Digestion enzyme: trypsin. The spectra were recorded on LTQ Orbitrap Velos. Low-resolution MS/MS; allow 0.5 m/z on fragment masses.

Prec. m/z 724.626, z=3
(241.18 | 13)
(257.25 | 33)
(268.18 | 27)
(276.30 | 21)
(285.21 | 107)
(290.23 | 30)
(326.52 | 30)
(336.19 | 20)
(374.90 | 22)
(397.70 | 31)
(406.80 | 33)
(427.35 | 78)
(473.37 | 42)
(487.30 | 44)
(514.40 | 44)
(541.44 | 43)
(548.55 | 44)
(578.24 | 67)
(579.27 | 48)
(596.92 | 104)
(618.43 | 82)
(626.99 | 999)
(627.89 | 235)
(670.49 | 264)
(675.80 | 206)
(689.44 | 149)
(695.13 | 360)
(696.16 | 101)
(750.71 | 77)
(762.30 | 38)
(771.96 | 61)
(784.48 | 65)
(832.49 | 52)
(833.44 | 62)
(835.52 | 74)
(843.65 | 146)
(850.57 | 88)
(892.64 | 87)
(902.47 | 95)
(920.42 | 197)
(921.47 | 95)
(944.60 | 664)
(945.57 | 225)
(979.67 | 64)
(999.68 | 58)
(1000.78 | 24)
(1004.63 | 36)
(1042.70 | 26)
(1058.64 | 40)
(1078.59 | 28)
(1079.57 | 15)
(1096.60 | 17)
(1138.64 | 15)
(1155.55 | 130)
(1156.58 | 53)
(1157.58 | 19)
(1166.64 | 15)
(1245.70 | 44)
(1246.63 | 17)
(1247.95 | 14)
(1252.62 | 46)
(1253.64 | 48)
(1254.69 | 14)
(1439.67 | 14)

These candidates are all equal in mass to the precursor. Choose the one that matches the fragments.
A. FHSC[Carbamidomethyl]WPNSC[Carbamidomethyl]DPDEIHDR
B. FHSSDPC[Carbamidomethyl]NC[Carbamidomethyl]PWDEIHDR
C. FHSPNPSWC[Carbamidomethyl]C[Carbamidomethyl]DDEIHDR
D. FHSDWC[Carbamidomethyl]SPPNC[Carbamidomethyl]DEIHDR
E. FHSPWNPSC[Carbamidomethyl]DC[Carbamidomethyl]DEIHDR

D, sequence FHSDWC[Carbamidomethyl]SPPNC[Carbamidomethyl]DEIHDR. The b and y ion matches total 8 for A, 10 for B, 7 for C, 18 for D and 7 for E.

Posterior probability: 99%
Annotated peaks:
- 257.25: a2
- 285.21: b2
- 290.23: y2
- 427.35: y3
- 487.30: b4
- 578.24: y9++
- 626.99: y10++
- 670.49: y11++
- 675.80: y16+++
- 695.13: b11++
- 784.48: y6
- 833.44: b6
- 843.65: y13++
- 902.47: b7-H2O
- 920.42: b7
- 921.47: b7 isotope
- 944.60: y15++ or y7
- 999.68: b16++
- 1058.64: y8
- 1155.55: y9
- 1156.58: y9 isotope
- 1252.62: y10